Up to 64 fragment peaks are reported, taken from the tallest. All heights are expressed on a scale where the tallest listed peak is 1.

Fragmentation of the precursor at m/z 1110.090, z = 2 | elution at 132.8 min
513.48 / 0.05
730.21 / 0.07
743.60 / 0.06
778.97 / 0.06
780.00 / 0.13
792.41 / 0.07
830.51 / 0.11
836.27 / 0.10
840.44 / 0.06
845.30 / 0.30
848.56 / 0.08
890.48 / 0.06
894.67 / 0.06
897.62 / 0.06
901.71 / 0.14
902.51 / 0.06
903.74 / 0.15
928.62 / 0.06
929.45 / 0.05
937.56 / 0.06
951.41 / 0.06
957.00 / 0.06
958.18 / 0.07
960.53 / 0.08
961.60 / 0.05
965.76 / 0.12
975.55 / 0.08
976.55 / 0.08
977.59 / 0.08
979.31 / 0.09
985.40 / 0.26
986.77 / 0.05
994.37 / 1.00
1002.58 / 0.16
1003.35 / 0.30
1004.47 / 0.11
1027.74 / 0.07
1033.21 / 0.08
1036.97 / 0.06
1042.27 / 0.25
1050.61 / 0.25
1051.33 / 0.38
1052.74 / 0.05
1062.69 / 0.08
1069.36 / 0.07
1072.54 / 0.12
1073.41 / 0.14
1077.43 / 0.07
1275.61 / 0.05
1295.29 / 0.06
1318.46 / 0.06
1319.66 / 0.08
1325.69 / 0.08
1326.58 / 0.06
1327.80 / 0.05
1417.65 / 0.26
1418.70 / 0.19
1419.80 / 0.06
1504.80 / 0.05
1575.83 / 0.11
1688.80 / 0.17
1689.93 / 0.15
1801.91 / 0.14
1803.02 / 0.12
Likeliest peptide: DAINPEIHLSPMVSALLQGLT
How sure: 0.99
Monoisotopic mass: 2218.1668 Da | Explained intensity: 53% | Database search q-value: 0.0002 | Protein: Importin subunit beta-1 (kap95, O13864) | Location: 441-461 | Taxon: Schizosaccharomyces pombe | Order not fixed by the main ion series: A2-I3, P5-H8, S10-M12
What each peak is: 890.48: b8, 901.71: y9 or b17++, 903.74: y17++, 960.53: y18++, 965.76: b18++, 975.55: a9, 985.40: b9-H2O, 994.37: b19++, 1003.35: b9, 1004.47: b9 13C, 1050.61: b20++, 1052.74: y20++, 1072.54: b10-H2O, 1073.41: b10-NH3, 1318.46: b12, 1417.65: b13, 1418.70: b13 13C, 1504.80: b14, 1575.83: b15, 1688.80: b16, 1689.93: b16 13C, 1801.91: b17, 1803.02: b17 13C

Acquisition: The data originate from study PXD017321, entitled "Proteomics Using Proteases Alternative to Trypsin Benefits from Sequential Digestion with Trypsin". The sample material stems from Schizosaccharomyces pombe OY26. The sample: strain: oy26; material: whole cell lysate; extract: in-gel digest with AspN. Protease for the digest: Asp-N. Spectra were recorded on LTQ Orbitrap Elite using CID fragmentation. Low-resolution MS/MS; allow 0.5 m/z on fragment masses.